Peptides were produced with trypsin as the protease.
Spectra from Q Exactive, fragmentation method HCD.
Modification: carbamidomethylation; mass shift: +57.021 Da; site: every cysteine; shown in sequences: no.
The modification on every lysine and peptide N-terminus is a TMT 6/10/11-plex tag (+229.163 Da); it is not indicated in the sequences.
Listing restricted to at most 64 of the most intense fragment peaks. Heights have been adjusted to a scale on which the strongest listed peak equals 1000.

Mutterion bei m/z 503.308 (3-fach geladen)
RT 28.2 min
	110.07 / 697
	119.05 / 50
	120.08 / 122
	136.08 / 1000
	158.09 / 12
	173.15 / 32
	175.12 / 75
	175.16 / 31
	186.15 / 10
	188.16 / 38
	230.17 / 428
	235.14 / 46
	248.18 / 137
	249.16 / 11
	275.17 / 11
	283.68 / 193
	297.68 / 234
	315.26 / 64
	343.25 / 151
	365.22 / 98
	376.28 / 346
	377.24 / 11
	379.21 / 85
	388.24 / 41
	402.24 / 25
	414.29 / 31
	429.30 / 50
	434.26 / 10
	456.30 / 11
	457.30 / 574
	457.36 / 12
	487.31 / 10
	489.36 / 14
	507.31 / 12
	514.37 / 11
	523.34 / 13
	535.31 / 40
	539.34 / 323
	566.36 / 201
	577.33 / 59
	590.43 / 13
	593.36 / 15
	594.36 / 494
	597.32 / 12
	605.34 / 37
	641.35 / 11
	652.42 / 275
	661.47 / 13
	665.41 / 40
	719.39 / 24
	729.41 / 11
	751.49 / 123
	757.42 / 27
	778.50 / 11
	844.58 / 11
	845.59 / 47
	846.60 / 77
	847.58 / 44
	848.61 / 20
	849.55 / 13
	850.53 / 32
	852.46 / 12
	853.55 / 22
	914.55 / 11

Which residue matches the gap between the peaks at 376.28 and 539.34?
The spacing of 163.06 matches tyrosine (Y), whose residue mass is 163.06.

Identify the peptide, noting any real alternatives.
LNHYVLYK
Probability correct: 0.99
Alternative assignments: none

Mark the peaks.
376.28 (y1) | 539.34 (y2) | 652.42 (y3) | 751.49 (y4) | 343.25 (b1) | 457.30 (b2) | 594.36 (b3) | 297.68 (b3^2) | 757.42 (b4) | 379.21 (b4^2) | 577.33 (b3-NH3) | 315.26 (a1) | 429.30 (a2) | 566.36 (a3) | 110.07 (immonium H) | 136.08 (immonium Y) | 230.17 (whole tag)

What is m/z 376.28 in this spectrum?
The peak at m/z 376.28 is y1: the last residue (K), charge 1+.